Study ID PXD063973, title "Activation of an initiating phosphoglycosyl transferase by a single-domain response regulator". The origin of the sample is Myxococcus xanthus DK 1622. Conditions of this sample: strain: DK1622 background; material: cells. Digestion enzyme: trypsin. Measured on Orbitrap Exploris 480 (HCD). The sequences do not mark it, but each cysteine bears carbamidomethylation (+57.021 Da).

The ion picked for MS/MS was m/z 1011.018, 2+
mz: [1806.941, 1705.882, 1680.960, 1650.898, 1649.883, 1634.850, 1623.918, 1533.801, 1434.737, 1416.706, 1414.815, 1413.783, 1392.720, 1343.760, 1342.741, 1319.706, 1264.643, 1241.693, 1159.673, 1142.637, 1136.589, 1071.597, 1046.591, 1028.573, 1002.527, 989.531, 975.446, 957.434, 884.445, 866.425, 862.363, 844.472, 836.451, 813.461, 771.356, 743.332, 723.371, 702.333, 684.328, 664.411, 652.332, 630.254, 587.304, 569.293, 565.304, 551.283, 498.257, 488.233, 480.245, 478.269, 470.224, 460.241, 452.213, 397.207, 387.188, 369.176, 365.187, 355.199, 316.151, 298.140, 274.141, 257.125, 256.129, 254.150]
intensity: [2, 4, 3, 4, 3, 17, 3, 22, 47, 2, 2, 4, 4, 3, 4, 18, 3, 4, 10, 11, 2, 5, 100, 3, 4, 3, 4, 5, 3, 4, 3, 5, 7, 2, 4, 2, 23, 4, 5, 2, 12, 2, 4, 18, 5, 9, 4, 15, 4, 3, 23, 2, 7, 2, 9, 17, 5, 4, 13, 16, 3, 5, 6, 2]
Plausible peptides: {"DVTATVDCIPLIASSIMSK": "99%"}
Modifications: only the fixed ones; Intensity explained: 78%; Bond coverage: 14 of 18; Protein's organism: Myxococcus xanthus
Assignments:
| m/z | ion |
|---|---|
| 1046.591 | y10+ |
| 1434.737 | y13+ |
| 723.371 | y7+ |
| 470.224 | b5-H2O+ |
| 1533.801 | y14+ |
| 569.293 | b6-H2O+ |
| 1319.706 | y12+ |
| 369.176 | b4-H2O+ |
| 1634.850 | y15+ |
| 298.140 | b3-H2O+ |
| 488.233 | b5+ |
| 316.151 | b3+ |
| 652.332 | y6+ |
| 1142.637 | y11-NH3+ |
| 1159.673 | y11+ |
| 387.188 | b4+ |
| 836.451 | y8+ |
| 365.187 | y3+ |
| 957.434 | b9-H2O+ |
| 684.328 | b7-H2O+ |
| 565.304 | y5+ |
| 702.333 | b7+ |
| 587.304 | b6+ |
| 1705.882 | y16+ |
| 975.446 | b9+ |
| 478.269 | y4+ |
| 862.363 | b8+ |
| 1028.573 | y10-H2O+ |
| 460.241 | a5+ |
| 1416.706 | y13-H2O+ |
| 1806.941 | y17+ |
Apparently also in the isolation window: TATELIQQFGDVETLLSR (2+), giving b3+ 274.141, y9+ 989.531, y10+ 1136.589, y12+ 1392.720